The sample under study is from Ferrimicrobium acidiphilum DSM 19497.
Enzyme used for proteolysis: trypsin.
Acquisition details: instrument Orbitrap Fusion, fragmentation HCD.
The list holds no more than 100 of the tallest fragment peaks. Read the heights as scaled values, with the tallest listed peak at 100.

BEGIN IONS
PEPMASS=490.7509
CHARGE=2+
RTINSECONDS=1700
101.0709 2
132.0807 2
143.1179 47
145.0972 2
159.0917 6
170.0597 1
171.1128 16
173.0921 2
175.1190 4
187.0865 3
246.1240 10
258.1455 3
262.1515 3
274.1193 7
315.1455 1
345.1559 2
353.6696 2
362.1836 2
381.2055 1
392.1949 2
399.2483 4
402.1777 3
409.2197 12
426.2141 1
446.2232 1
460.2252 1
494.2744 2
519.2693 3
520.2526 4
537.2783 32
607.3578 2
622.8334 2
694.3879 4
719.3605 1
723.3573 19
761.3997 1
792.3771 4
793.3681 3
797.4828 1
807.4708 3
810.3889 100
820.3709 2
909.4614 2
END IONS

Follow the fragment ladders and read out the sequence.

With a charge of 2+, the precursor at m/z 490.7509 amounts to 979.487 Da as a neutral molecule.

y series (read from the C-terminus; start 19.018, water plus a proton):
y1 175.1190: +156.1012 = R
y2 262.1515: +87.0325 = S
y3 409.2197: +147.0682 = F
y4 537.2783: +128.0586 = Q
y5 723.3573: +186.0790 = W
y6 810.3889: +87.0316 = S
y7 909.4614: +99.0725 = V
Step from the final y ion to the whole peptide (MH+): 71.03 = A

b-ion ladder, read starting at the N-terminus, from a single proton (1.007):
b2 171.1128: +170.1055 = possibly A + V, or G + L/I
b3 258.1455: +87.0327 = S

Matched to AVSWQFSR, 979.488 Da calc.

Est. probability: 99%
Explained peaks: Q immonium (101.07) | a2 (143.12) | W immonium (159.09) | b2 (171.11) | y1 (175.12) | int(SW-CO) (246.12) | b3 (258.15) | y2 (262.15) | int(SW) (274.12) | int(WQ) (315.15) | y5-NH3²⁺ (353.67) | y5²⁺ (362.18) | y3-NH3 (392.19) | int(SWQ) (402.18) | y3 (409.22) | b4-H2O (426.21) | y7-H2O²⁺ (446.22) | y4-H2O (519.27) | y4-NH3 (520.25) | y4 (537.28) | y5 (723.36) | y6-H2O (792.38) | y6-NH3 (793.37) | y6 (810.39) | y7 (909.46)